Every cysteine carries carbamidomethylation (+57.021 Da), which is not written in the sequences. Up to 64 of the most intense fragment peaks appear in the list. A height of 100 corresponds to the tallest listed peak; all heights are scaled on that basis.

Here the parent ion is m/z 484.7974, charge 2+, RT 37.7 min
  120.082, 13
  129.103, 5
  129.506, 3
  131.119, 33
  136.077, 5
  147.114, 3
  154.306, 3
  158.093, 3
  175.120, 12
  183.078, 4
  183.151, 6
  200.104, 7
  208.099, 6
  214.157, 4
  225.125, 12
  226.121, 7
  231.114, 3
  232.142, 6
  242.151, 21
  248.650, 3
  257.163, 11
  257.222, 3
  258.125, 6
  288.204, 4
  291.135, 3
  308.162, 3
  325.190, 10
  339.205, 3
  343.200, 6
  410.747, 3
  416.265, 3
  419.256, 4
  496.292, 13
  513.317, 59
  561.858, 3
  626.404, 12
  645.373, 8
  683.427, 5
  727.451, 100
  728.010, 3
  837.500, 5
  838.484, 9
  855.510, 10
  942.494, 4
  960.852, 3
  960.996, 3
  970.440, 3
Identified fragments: y(1) = 175.120 | y(2) = 288.204 | y(3) = 416.265 | y(4) = 513.317 | y(4)++ = 257.163 | y(5) = 626.404 | y(6) = 727.451 | y(7) = 855.510 | b(2) = 242.151 | b(3) = 343.200 | y(1)-NH3 = 158.093 | y(4)-NH3 = 496.292 | y(4)-NH3++ = 248.650 | y(7)-H2O = 837.500 | y(7)-NH3 = 838.484 | y(7)-H2O++ = 419.256 | b(2)-NH3 = 225.125 | b(3)-H2O = 325.190 | a(2) = 214.157 | PQ internal = 226.121 | LPQ internal = 339.205
Proposed sequence: LQTLPQLR
Reliability: confident, 99%
Other contenders: none found
Mods: none; Elemental formula: C43H77N13O12; Bonds covered: 7 of 7; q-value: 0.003; Observed mass: 967.580 Da; Specificity: one end was not made by the enzyme

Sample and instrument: Proteolysis was carried out with trypsin. Spectra from Orbitrap Exploris 480, fragmentation method HCD.